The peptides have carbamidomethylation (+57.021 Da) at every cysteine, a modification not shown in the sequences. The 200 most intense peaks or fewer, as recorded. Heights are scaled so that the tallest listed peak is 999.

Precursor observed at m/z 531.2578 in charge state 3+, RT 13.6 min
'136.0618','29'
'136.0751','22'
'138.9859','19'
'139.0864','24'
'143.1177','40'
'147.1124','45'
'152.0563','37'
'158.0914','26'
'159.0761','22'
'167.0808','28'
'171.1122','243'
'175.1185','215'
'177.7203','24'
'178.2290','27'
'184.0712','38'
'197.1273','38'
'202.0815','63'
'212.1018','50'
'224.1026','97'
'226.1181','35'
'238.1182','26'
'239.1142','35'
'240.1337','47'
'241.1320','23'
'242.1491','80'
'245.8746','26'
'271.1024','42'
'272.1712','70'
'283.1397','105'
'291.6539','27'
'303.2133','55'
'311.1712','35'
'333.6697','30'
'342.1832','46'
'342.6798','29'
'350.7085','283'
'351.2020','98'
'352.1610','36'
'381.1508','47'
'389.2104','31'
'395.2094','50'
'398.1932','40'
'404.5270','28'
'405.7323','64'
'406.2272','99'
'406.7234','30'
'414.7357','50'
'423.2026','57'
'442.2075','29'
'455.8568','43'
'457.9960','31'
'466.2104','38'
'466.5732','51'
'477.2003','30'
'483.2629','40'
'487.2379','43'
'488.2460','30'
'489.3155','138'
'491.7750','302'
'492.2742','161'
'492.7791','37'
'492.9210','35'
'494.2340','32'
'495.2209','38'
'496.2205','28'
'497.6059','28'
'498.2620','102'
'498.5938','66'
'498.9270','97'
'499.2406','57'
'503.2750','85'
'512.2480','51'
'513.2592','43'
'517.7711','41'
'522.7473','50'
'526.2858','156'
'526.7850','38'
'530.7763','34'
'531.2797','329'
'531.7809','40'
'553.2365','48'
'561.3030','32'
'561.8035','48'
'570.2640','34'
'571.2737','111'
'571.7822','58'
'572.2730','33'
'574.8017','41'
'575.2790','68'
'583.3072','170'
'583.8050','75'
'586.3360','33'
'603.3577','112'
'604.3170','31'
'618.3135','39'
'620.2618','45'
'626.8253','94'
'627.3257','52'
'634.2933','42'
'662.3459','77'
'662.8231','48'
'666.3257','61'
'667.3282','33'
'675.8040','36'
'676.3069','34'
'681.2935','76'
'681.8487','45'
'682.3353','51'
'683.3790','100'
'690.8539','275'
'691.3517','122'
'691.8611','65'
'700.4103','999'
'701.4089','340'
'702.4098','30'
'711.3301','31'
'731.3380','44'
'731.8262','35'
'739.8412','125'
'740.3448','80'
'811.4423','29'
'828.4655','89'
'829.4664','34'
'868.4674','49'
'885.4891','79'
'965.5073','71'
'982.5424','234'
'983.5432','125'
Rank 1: LGASNS[Phospho]PGQPNSVKR
Confidence: 0.99
Modified residues: phosphorylation on S6
Formula: C62H107N22O25P
Calculated mass: 1590.7515 Da
Precursor mass error: +0.0 ppm
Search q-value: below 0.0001
Observed mass: 1590.752 Da
Stretches of unproven order: S4-N5, S12-V13
Peak annotations: 700.4103 -> y6, 701.4089 -> y6 13C, 491.7750 -> y9 2+, 350.7085 -> y6 2+, 690.8539 -> y14-H3PO4 2+, 171.1122 -> b2, 982.5424 -> y9, 175.1185 -> y1, 583.3072 -> y11-H3PO4 2+, 492.2742 -> y9 2+ 13C, 526.2858 -> y10-H3PO4 2+, 489.3155 -> y4, 739.8412 -> y14 2+, 983.5432 -> y9 13C, 691.3517 -> y14-H3PO4 2+ 13C, 603.3577 -> y5, 283.1397 -> internal PGQ, 683.3790 -> y6-NH3, 406.2272 -> y7-NH3 2+, 626.8253 -> y12-H3PO4 2+, 828.4655 -> y7, 242.1491 -> b3, 740.3448 -> y14 2+ 13C, 885.4891 -> y8, 662.3459 -> y13-H3PO4 2+, 583.8050 -> y11-H3PO4 2+ 13C, 965.5073 -> y9-NH3, 575.2790 -> y10 2+, 405.7323 -> y7-H2O 2+, 202.0815 -> internal SN, 666.3257 -> b8-H3PO4, 303.2133 -> y2, 627.3257 -> y12-H3PO4 2+ 13C, 512.2480 -> b6-H3PO4, 212.1018 -> internal PN, 414.7357 -> y7 2+, 868.4674 -> y8-NH3, 483.2629 -> y9-NH3 2+, 143.1177 -> a2, 526.7850 -> y10-H3PO4 2+ 13C, 184.0712 -> internal SN-H2O, 492.7791 -> y9 2+ 13C2, 226.1181 -> internal QP, 311.1712 -> b4-H2O, 829.4664 -> y7 13C, 586.3360 -> y5-NH3, 667.3282 -> b8-H3PO4 13C, 494.2340 -> internal PGQPN, 711.3301 -> y13 2+, 702.4098 -> y6 13C2, 811.4423 -> y7-NH3, 158.0914 -> y1-NH3, 159.0761 -> internal AS

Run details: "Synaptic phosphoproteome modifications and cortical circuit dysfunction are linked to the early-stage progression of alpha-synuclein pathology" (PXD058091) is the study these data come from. Material from Mus musculus was analysed. The protein sample was treated with trypsin for digestion. Data were collected with HCD fragmentation on Orbitrap Fusion Lumos.